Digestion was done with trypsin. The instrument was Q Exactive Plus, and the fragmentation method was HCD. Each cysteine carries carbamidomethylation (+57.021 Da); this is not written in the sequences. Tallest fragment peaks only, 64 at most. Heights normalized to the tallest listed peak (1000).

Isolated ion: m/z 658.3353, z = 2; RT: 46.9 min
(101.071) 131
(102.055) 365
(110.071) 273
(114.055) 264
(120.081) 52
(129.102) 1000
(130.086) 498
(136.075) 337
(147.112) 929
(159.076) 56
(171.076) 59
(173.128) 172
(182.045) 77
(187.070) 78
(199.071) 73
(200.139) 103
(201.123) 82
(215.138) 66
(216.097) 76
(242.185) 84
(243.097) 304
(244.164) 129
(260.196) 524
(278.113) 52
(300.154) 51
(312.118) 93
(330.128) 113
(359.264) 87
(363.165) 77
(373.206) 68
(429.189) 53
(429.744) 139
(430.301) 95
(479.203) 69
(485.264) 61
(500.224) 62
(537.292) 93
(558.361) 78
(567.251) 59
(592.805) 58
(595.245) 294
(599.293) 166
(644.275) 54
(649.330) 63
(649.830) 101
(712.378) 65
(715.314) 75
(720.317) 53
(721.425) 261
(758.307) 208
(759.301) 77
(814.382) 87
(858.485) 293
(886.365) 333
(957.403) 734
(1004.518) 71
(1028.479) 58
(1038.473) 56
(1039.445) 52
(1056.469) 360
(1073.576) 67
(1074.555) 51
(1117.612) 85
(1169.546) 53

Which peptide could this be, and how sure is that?
[Acetyl]-AESQHYQAVIK
Match confidence: 99%
Next best: nothing close

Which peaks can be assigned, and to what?
101.071: Imm-Q | 102.055: Imm-E | 110.071: Imm-H | 114.055: b1 | 129.102: y1-18 | 130.086: y1-17 | 136.075: Imm-Y | 147.112: y1 | 216.097: internal-SQ | 242.185: y2-18 | 243.097: b2 | 260.196: y2 | 312.118: b3-18 | 330.128: b3 | 359.264: y3 | 363.165: internal-YQA | 429.189: internal-QHY | 429.744: y7(2+) | 430.301: y4 | 479.203: b8(2+) | 485.264: y8-17(2+) | 500.224: internal-HYQA | 537.292: y9(2+) | 558.361: y5 | 567.251: a5 | 592.805: y10-18(2+) | 595.245: b5 | 649.330: prec-18(2+) | 721.425: y6 | 758.307: b6 | 858.485: y7 | 886.365: b7 | 957.403: b8 | 1028.479: a9 | 1039.445: b9-17 | 1056.469: b9 | 1073.576: y9 | 1169.546: b10

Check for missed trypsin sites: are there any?
No.

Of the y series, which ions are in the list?
y1, y2, y3, y4, y5, y6, y7 and y9.

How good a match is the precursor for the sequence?
The calculated m/z is 658.3357, so the error is -0.6 ppm.